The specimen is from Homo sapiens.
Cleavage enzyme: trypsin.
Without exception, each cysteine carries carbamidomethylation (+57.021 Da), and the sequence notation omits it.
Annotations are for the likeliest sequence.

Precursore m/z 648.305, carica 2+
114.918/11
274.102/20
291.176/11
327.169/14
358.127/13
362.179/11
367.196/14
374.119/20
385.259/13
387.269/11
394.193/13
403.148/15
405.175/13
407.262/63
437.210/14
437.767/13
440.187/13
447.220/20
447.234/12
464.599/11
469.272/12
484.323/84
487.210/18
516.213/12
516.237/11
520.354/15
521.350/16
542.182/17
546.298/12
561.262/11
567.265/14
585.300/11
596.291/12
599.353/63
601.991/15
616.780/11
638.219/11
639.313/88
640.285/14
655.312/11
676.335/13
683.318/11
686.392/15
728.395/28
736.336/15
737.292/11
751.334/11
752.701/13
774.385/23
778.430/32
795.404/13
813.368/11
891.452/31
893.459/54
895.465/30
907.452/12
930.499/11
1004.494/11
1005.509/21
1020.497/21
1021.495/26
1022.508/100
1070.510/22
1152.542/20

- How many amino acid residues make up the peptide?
  11 residues long.

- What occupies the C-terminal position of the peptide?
  Residue: lysine (K).

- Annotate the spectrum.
  407.262 y3 +LFK, 520.354 y4 +I, 778.430 y6 +EE, 893.459 y7 +D, 447.234 y7 2+, 1022.508 y8 +E, 274.102 b3 +SGE, 403.148 b4 +E, 1004.494 y8-H2O, 567.265 y9-H2O 2+, 374.119 int EED

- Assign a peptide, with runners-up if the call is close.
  {"SGEEDEEILFK": 0.99}

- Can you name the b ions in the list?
  b3 and b4.